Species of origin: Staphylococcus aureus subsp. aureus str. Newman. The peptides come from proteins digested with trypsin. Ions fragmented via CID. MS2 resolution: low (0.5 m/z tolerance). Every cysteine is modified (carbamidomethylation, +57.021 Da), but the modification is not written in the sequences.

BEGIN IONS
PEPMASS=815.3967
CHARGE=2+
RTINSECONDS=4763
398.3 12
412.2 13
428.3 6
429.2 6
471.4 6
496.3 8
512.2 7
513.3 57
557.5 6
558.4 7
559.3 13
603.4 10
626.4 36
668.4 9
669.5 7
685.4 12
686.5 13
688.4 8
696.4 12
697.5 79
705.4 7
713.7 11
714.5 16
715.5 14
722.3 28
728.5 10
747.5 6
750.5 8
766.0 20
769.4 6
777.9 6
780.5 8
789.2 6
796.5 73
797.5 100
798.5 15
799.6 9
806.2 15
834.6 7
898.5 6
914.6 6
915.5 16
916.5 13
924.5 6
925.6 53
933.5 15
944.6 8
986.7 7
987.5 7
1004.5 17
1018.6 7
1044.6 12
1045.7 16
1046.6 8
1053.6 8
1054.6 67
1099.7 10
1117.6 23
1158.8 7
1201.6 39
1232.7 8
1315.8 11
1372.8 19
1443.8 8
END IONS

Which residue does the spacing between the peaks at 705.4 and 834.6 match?
For a gap of 129.2, the match is glutamate (E), with residue mass 129.0.

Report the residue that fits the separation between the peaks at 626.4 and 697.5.
Here the gap is 71.1, a match for alanine (A) with its residue mass of 71.0.

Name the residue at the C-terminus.
Lysine [K].

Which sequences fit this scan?
VSAGNFEEVAIDNEK(+8.01) - 0.99

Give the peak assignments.
y6 = 697.5, y7 = 796.5, y9 = 1054.6, y4 = 513.3, y8 = 925.6, y10 = 1201.6, y5 = 626.4, b11 = 1117.6, y14++ = 766.0, y12 = 1372.8, b10 = 1004.5, b9-H2O = 915.5, b9 = 933.5, b5-NH3 = 412.2, b6-NH3 = 559.3, y3 = 398.3, y11 = 1315.8, b11-H2O = 1099.7, b7-NH3 = 688.4, y4-NH3 = 496.3, y13 = 1443.8, b12 = 1232.7, b7 = 705.4, b8 = 834.6, b10-NH3 = 987.5, b6-H2O = 558.4

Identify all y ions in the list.
y3, y4, y5, y6, y7, y8, y9, y10, y11, y12, y13 and y14.

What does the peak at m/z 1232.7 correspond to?
m/z 1232.7 corresponds to b12, i.e. the first 12 residues (VSAGNFEEVAID), charge 1+.

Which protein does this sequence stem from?
Phage repressor (NWMN_1812, A0A0H3K9C9), residues 85 to 99.